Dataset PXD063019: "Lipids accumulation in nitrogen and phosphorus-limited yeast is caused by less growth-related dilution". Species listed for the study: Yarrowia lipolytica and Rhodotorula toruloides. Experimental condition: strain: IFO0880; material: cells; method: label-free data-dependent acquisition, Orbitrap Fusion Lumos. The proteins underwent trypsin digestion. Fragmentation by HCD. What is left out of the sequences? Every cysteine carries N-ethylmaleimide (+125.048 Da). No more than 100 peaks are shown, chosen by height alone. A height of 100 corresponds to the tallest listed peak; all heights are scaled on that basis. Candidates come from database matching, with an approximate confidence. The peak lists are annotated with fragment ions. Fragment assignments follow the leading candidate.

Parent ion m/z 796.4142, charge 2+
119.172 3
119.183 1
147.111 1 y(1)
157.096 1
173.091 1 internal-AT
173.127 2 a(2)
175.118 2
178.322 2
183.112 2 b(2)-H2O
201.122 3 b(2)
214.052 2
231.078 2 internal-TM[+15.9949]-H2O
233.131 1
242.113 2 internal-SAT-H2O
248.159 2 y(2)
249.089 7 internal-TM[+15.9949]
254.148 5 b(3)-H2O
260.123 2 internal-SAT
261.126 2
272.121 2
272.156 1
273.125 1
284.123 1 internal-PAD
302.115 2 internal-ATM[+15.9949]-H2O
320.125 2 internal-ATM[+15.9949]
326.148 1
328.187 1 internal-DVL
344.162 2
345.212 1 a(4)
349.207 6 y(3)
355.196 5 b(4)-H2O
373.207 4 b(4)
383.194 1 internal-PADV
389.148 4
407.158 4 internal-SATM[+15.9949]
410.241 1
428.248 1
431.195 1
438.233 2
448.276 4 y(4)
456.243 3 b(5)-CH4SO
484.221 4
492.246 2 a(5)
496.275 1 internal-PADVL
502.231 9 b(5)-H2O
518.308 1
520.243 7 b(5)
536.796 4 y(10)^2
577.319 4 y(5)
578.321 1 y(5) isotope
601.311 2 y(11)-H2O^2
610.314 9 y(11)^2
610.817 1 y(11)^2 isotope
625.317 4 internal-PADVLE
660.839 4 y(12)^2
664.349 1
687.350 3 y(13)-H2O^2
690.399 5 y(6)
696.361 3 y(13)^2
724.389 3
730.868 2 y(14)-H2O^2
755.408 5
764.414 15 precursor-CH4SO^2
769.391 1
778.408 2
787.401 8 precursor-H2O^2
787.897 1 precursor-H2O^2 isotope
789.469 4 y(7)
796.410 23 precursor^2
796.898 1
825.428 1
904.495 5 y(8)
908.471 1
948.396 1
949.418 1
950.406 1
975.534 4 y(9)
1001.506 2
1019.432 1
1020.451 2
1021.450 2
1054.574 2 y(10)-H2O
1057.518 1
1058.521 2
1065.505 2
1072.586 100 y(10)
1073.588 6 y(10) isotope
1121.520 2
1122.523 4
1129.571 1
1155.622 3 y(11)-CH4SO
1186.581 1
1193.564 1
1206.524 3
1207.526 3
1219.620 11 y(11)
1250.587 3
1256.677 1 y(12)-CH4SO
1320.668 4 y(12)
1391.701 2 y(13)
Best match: LSATM[+15.9949]PADVLEVTTK (prob. 0.99)
Molecular formula: C68H118N16O25S | Calculated monoisotopic mass: 1590.8175 Da | Precursor error: -2.3 ppm | Order not fixed by the main ion series: L1-S2